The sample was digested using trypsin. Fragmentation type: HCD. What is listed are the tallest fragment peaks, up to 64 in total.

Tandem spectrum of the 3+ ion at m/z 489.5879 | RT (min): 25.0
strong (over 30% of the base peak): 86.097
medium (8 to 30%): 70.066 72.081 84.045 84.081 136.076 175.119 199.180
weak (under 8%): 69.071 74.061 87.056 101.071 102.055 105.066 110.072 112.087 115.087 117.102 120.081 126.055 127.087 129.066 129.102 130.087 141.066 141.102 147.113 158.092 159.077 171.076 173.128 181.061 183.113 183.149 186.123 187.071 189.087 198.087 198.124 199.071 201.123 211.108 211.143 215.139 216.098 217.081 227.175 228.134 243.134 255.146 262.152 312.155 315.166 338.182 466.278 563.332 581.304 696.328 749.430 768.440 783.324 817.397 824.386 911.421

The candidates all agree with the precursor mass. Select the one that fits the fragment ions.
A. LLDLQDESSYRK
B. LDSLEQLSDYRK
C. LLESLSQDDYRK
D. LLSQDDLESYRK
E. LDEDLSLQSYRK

C - LLESLSQDDYRK. Compare the matched b and y ions: 4 for A, 4 for B, 8 for C, 4 for D and 3 for E.

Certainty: 0.99
Fragment assignments: 74.061 [y1++], 84.045 [E-H2O immonium], 84.081 [K-NH3 immonium], 86.097 [L/I immonium], 101.071 [Q immonium], 102.055 [E immonium], 112.087 [R-NH3 immonium], 129.102 [y1-H2O+], 130.087 [y1-NH3+], 136.076 [Y immonium], 147.113 [y1+], 173.128 [internal SL-CO], 183.113 [internal SL-H2O], 189.087 [internal ES-CO], 198.087 [internal SQ-H2O], 199.071 [internal ES-H2O], 199.180 [a2+], 201.123 [internal SL], 215.139 [internal LE-CO], 216.098 [internal SQ], 217.081 [internal ES], 227.175 [b2+], 243.134 [internal LE], 466.278 [y3+], 581.304 [y4+], 696.328 [y5+], 824.386 [y6+], 911.421 [y7+]